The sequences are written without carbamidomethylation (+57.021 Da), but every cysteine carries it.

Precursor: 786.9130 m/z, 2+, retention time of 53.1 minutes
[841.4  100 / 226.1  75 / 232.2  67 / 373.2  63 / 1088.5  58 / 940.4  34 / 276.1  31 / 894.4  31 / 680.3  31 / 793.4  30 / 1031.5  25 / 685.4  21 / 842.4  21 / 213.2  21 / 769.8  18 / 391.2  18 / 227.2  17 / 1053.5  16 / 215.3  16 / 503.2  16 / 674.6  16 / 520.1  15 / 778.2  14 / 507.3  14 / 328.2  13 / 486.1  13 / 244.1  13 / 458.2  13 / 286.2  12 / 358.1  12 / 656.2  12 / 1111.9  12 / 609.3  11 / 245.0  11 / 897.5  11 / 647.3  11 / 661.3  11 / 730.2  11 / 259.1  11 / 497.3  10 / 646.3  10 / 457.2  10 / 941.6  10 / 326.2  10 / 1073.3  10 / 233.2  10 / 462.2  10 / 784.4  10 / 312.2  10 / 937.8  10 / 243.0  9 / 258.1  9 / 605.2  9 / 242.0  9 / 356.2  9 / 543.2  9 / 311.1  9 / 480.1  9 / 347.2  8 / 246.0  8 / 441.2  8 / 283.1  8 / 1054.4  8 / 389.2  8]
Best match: FQDEIVPVNWIGR
Posterior probability: 0.98
Modified residues: none
Share of listed intensity explained: 38%
Bond coverage: 6 of 12
Order taken from the database: F1-Q2, P7-I11, G12-R13
Ions assigned:
[841.4  100 [y7] / 226.1  75 [?] / 232.2  67 [y2] / 373.2  63 [b3-H2O or y6²⁺] / 1088.5  58 [?] / 940.4  34 [y8] / 276.1  31 [b2] / 894.4  31 [?] / 680.3  31 [?] / 793.4  30 [?] / 1031.5  25 [?] / 685.4  21 [?] / 842.4  21 [y7 13C] / 213.2  21 [?] / 769.8  18 [?] / 391.2  18 [b3] / 227.2  17 [?] / 1053.5  16 [y9] / 215.3  16 [?] / 503.2  16 [b4-NH3] / 674.6  16 [?] / 520.1  15 [b4] / 778.2  14 [?] / 507.3  14 [?] / 328.2  13 [y3-NH3] / 486.1  13 [?] / 244.1  13 [?] / 458.2  13 [?] / 286.2  12 [?] / 358.1  12 [?] / 656.2  12 [?] / 1111.9  12 [?] / 609.3  11 [?] / 245.0  11 [?] / 897.5  11 [?] / 647.3  11 [?] / 661.3  11 [?] / 730.2  11 [?] / 259.1  11 [b2-NH3] / 497.3  10 [?] / 646.3  10 [?] / 457.2  10 [?] / 941.6  10 [y8 13C] / 326.2  10 [?] / 1073.3  10 [?] / 233.2  10 [?] / 462.2  10 [?] / 784.4  10 [?] / 312.2  10 [?] / 937.8  10 [?] / 243.0  9 [?] / 258.1  9 [b2-H2O] / 605.2  9 [a5] / 242.0  9 [?] / 356.2  9 [?] / 543.2  9 [?] / 311.1  9 [?] / 480.1  9 [?] / 347.2  8 [?] / 246.0  8 [?] / 441.2  8 [?] / 283.1  8 [?] / 1054.4  8 [y9 13C] / 389.2  8 [?]]

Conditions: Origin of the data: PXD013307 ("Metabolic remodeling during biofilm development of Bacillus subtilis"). The specimen is from Bacillus subtilis subsp. subtilis NCIB 3610 = ATCC 6051 = DSM 10. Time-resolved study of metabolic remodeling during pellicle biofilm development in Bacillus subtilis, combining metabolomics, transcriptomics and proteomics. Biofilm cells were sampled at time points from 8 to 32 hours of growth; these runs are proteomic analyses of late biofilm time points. The sample: strain: NCIB 3610; material: pellicle biofilm cells; time: 28 h. Protein cleavage by trypsin. Tandem mass spectra were obtained by HCD. Fragments were measured at unit resolution, so match them within 0.5 m/z.